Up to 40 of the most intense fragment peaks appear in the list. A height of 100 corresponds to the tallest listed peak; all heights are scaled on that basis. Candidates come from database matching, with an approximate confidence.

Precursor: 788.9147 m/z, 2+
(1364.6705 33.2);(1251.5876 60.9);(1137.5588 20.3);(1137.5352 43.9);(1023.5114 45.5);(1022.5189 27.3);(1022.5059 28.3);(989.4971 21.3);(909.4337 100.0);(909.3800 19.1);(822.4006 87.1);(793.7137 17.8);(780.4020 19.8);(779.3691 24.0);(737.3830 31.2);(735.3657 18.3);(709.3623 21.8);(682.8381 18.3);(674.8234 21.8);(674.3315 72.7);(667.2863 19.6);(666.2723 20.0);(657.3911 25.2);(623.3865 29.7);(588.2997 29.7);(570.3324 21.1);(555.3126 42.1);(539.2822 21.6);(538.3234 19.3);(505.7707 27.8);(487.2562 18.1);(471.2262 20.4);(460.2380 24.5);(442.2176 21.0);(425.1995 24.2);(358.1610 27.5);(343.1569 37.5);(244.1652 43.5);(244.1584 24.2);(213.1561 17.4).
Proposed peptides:
- VILNDISSFQTDPK | 0.99
Modified residues: none; Error: +0.3 ppm; Share of listed intensity explained: 51%; Cleavages seen: 10 of 13; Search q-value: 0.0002; From protein: dihydropteroate synthase (NEF87_004582, A0ABY6HZI7); Residues: 123-136; Organism: Candidatus Lokiarchaeum; Precursor neutral mass: 1575.815 Da; Order not shown by the fragments: V1-I2, T11-D12, P13-K14
Peak annotations: b2 = 213.1561 | y2 = 244.1652 | y4 = 460.2380 | b5 = 555.3126 | y5 = 588.2997 | y12-NH3^2+ = 674.3315 | y12^2+ = 682.8381 | y6 = 735.3657 | p-NH3^2+ = 780.4020 | y7 = 822.4006 | y8 = 909.4337 | y9 = 1022.5189 | y10 = 1137.5352 | y11 = 1251.5876 | y12 = 1364.6705

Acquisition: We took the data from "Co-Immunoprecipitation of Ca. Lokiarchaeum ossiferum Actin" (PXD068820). The sample was sourced from Candidatus Lokiarchaeum ossiferum. Sample conditions: material: formaldehyde-crosslinked cell lysate; treatment: IgG beads (control); extract: immunoprecipitation, on-bead digest. enzyme=trypsin. Spectrometer: timsTOF HT.